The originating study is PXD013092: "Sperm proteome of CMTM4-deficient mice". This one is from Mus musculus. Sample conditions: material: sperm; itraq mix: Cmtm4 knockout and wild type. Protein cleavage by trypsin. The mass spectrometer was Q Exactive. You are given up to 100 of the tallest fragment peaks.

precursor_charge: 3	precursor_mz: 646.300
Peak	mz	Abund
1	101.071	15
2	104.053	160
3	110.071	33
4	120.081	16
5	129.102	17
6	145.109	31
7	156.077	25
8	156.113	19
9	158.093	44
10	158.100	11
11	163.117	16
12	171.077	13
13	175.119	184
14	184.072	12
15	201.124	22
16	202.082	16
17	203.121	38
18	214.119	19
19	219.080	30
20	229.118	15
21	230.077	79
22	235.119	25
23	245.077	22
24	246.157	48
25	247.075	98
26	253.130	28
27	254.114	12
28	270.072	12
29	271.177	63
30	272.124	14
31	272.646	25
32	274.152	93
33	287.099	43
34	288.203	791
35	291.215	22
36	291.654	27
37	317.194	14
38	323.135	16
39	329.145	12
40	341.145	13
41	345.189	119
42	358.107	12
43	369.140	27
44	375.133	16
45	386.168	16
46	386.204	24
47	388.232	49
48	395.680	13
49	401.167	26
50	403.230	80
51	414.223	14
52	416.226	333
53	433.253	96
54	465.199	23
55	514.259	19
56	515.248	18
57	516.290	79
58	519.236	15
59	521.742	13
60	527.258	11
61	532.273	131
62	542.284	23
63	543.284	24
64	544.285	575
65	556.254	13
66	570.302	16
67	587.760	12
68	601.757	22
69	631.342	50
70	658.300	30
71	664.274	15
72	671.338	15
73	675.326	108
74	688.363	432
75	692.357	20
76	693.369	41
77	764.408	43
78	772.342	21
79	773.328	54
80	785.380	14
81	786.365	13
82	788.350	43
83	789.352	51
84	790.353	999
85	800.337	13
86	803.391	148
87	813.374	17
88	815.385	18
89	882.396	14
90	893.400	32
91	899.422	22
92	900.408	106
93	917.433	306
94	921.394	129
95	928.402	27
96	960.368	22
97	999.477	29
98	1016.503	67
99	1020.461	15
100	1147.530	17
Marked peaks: 175.119 y1, 288.203 y2, 403.230 y3, 532.273 y4, 631.342 y5, 688.363 y6, 803.391 y7, 917.433 y8, 1016.503 y9, 274.152 b1, 345.189 b2, 416.226 b3, 544.285 b4, 675.326 b5, 790.353 b6, 921.394 b7, 1020.461 b8, 158.093 y1-NH3, 271.177 y2-NH3, 386.204 y3-NH3, 514.259 y4-H2O, 515.248 y4-NH3, 671.338 y6-NH3, 785.380 y7-H2O, 786.365 y7-NH3, 899.422 y8-H2O, 900.408 y8-NH3, 999.477 y9-NH3, 788.350 y14-NH3²⁺, 527.258 b4-NH3, 658.300 b5-NH3, 772.342 b6-H2O, 773.328 b6-NH3, 246.157 a1, 317.194 a2, 388.232 a3, 516.290 a4, 893.400 a7, 201.124 int(VE-CO), 202.082 int(ND-CO), 214.119 int(VN), 219.080 int(MD-CO), 229.118 int(VE), 230.077 int(ND), 245.077 int(ED), 247.075 int(MD), 272.124 int(DGV), 287.099 int(NDG), 329.145 int(VND), 375.133 int(QMD), 386.168 int(VNDG), 401.167 int(DGVE), 101.071 Q immonium, 104.053 M immonium, 145.109 tag ion
Interpretation: [iTRAQ4plex]-EAAQMDMVNDGVEDLR (prob. 99%)
Modifications: an iTRAQ 4-plex tag on the N-terminus
Calculated monoisotopic mass: 1935.8788 Da
Explained intensity: 86%
Bonds covered: 15 of 15
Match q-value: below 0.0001
Protein: Glutathione S-transferase P 1 (Gstp1, P19157)
Taxon: Mus musculus
Precursor neutral mass: 1935.878 Da